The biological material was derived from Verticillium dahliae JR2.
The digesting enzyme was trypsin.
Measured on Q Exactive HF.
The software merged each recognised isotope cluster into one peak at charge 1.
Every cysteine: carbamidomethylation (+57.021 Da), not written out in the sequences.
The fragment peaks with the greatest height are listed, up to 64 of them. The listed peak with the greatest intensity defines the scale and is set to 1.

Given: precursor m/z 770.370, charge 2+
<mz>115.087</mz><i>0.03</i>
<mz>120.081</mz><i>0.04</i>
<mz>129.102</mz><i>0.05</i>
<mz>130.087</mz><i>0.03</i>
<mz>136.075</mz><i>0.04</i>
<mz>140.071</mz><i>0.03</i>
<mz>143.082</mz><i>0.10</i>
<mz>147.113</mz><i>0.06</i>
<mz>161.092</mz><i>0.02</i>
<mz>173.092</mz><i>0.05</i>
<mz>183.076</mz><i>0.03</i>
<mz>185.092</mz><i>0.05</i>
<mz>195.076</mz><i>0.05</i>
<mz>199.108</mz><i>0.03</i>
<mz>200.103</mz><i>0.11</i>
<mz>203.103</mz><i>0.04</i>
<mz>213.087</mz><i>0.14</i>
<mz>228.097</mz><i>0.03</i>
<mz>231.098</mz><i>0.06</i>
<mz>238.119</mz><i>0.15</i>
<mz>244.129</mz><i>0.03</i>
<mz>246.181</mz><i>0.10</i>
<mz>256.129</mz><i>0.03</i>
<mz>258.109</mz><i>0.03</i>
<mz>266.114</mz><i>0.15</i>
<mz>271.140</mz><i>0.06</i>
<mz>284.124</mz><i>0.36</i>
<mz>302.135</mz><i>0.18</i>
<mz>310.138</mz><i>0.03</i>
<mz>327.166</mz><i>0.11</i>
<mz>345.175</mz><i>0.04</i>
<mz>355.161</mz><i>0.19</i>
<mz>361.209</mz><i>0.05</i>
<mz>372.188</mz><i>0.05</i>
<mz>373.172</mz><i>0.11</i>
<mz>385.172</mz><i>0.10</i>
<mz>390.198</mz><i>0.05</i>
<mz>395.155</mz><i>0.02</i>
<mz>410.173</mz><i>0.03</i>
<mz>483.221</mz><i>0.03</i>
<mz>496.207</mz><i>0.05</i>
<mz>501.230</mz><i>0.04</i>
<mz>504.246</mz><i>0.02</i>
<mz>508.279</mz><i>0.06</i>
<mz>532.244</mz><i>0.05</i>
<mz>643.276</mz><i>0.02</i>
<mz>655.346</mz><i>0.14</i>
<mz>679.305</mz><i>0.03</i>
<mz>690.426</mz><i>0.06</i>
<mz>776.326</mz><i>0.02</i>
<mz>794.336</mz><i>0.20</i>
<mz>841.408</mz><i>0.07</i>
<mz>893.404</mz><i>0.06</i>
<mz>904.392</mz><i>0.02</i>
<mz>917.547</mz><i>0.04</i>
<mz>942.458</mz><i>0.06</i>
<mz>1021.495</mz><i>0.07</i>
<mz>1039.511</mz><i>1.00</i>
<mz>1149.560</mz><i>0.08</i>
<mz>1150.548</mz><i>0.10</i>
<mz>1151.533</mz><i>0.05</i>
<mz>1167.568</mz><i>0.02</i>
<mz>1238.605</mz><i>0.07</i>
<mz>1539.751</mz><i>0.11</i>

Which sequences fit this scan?
1. ETAAQPTADFFDVK, secure

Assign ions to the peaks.
115.087 (internal-AA-CO) | 120.081 (Imm-F) | 129.102 (y1-H2O) | 130.087 (y1-NH3) | 143.082 (internal-AA) | 147.113 (y1) | 173.092 (internal-TA) | 199.108 (internal-PT) | 200.103 (internal-AQ) | 203.103 (a2) | 213.087 (b2-H2O) | 231.098 (b2) | 244.129 (internal-TAA) | 246.181 (y2) | 271.140 (internal-AAQ) | 284.124 (b3-H2O) | 302.135 (b3) | 327.166 (internal-QPT) | 345.175 (a4) | 355.161 (b4-H2O) | 361.209 (y3) | 372.188 (internal-TAAQ) | 373.172 (b4) | 385.172 (internal-PTAD) | 410.173 (internal-DFF) | 483.221 (b5-H2O) | 501.230 (b5) | 508.279 (y4) | 532.244 (internal-PTADF) | 655.346 (y5) | 679.305 (internal-PTADFF) | 841.408 (y7) | 942.458 (y8) | 1021.495 (y9-H2O) | 1039.511 (y9) | 1149.560 (y10-H2O) | 1150.548 (y10-NH3) | 1167.568 (y10) | 1238.605 (y11)

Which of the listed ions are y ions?
y1, y2, y3, y4, y5, y7, y8, y9, y10 and y11.

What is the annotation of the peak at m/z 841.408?
m/z 841.408 is labelled y7, which refers to the last 7 residues (ADFFDVK), charge 1+.